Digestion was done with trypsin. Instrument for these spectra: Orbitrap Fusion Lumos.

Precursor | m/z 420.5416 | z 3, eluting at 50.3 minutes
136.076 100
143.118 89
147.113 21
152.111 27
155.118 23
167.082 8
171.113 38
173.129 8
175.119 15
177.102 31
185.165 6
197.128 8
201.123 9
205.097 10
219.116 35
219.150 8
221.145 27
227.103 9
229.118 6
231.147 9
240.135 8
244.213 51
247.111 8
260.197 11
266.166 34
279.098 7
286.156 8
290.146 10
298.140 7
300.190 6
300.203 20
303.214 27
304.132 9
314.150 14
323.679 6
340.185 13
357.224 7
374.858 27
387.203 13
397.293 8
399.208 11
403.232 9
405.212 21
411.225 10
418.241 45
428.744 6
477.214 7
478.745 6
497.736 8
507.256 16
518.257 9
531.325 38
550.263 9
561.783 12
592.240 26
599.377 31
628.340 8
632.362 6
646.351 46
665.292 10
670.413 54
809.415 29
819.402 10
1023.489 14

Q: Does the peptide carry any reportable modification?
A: Yes, it is modified: oxidation on M1.

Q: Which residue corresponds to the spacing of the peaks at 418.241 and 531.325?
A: The match is leucine or isoleucine (L/I): gap 113.084, residue mass 113.084.

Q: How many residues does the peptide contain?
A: 10 residues.

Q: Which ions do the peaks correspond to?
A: 136.076 immonium Y | 147.113 y1 | 152.111 y2++ | 219.116 a2 | 240.135 b3-CH4SO | 247.111 b2 | 266.166 y4++ | 303.214 y2 | 304.132 b3 | 323.679 y5++ | 387.203 b4-CH4SO | 399.208 precursor-CH4SO+++ | 405.212 y6++ | 418.241 y3 | 478.745 y7++ | 507.256 y8++ | 531.325 y4 | 550.263 b5-CH4SO | 628.340 y5-H2O | 646.351 y5 | 665.292 b6-CH4SO | 809.415 y6

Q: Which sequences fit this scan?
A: M(ox)VGFYDLDRK (high)

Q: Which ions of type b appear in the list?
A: b2 and b3.